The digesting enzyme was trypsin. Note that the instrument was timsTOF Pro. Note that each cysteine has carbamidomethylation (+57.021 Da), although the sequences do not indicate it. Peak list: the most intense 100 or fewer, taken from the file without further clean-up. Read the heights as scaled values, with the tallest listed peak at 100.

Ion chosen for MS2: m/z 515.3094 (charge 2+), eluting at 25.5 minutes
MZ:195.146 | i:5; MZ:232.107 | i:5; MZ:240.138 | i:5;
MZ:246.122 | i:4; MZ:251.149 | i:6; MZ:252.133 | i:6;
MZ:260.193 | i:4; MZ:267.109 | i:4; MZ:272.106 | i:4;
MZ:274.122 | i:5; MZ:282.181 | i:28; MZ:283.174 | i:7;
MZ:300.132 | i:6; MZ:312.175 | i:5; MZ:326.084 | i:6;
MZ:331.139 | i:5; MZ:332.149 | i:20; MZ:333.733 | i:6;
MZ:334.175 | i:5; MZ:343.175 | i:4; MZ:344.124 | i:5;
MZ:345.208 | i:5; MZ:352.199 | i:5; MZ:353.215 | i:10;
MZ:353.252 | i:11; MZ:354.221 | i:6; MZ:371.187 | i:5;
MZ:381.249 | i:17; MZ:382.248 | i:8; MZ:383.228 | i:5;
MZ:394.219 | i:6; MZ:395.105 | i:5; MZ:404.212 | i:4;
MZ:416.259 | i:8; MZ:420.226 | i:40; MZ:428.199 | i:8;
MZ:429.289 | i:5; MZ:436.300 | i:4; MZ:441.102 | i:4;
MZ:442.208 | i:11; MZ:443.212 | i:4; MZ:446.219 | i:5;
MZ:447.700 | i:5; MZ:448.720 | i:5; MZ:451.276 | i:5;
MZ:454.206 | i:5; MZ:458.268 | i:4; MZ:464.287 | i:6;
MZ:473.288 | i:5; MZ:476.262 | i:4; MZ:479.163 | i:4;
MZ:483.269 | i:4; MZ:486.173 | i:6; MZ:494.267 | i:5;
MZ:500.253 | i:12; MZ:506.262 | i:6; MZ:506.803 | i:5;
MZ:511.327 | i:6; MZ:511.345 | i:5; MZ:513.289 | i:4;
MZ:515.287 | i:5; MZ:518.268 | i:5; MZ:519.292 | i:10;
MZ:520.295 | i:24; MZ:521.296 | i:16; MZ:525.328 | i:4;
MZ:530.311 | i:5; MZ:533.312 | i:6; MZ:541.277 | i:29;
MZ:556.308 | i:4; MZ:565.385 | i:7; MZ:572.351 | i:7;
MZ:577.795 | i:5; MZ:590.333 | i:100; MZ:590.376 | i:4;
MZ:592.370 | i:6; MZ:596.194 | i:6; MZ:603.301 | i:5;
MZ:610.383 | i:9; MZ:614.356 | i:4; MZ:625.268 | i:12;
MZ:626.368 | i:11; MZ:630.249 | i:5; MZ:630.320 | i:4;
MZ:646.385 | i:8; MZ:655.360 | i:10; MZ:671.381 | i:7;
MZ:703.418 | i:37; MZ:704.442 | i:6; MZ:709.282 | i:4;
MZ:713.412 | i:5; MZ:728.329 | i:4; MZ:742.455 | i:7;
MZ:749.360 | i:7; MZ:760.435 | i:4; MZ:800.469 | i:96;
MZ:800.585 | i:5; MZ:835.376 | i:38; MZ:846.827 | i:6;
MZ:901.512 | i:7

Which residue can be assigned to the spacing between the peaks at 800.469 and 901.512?
The two peaks differ by 101.043; this matches threonine (T), residue mass 101.048.

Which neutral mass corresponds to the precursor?
Using (m/z − 1.00728) × 2, the mass is 1028.604 Da.

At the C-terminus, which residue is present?
Lysine, symbol K.

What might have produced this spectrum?
KTPIAVCLK
Probability: 99%
Alternative assignments: none

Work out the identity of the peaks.
y2 (260.19), PIA internal (282.18), PIAV internal (381.25), TPIA internal (383.23), y3 (420.23), parent-NH3++ (506.80), b5 (511.33), y4 (519.29), PIAVC internal (541.28), y5 (590.33), b6-H2O (592.37), b6 (610.38), y6 (703.42), y7 (800.47), y8 (901.51)